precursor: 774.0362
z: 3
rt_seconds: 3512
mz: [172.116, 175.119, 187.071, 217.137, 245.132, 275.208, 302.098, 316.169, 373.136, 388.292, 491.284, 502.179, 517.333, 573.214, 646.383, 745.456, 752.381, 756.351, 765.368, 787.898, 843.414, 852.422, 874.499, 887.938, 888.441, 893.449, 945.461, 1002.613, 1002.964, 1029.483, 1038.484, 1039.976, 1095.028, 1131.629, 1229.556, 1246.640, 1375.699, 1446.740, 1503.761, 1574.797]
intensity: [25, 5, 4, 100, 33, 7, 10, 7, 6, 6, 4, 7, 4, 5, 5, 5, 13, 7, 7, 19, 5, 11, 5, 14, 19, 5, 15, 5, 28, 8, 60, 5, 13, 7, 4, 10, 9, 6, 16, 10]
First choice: MLADDAEAGAEDEKEVEELKK, almost certain, 99%
Elemental formula: C96H158N24O40S
Monoisotopic mass: 2319.0788 Da
Error: +3.4 ppm
Share of listed intensity explained: 85%
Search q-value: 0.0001
Taxon: Homo sapiens
Precursor neutral mass: 2319.087 Da
Annotation: 275.208 is y2; 388.292 is y3; 517.333 is y4; 646.383 is y5; 745.456 is y6; 874.499 is y7; 1131.629 is y9; 1246.640 is y10; 1375.699 is y11; 1446.740 is y12; 1503.761 is y13; 752.381 is y13++; 1574.797 is y14; 787.898 is y14++; 852.422 is y15++; 887.938 is y16++; 945.461 is y17++; 1002.964 is y18++; 1038.484 is y19++; 1095.028 is y20++; 245.132 is b2; 316.169 is b3; 843.414 is y15-H2O++; 1029.483 is y19-H2O++; 217.137 is a2; 187.071 is int(AD); 302.098 is int(ADD); 373.136 is int(ADDA); 888.441 is y16++ M+1

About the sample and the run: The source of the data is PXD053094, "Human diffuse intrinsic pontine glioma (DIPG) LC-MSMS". Species sampled: Homo sapiens. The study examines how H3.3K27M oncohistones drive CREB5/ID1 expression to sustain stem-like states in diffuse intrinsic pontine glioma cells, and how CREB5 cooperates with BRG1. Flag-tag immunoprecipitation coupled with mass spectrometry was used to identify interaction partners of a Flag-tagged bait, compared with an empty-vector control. Experimental condition: material: anti-Flag immunoprecipitate from whole-cell lysate; extract: Flag affinity pull-down, SDS-PAGE gel bands. Proteolysis was carried out with trypsin. The mass spectrometer used was Q Exactive HF, with HCD as the fragmentation method.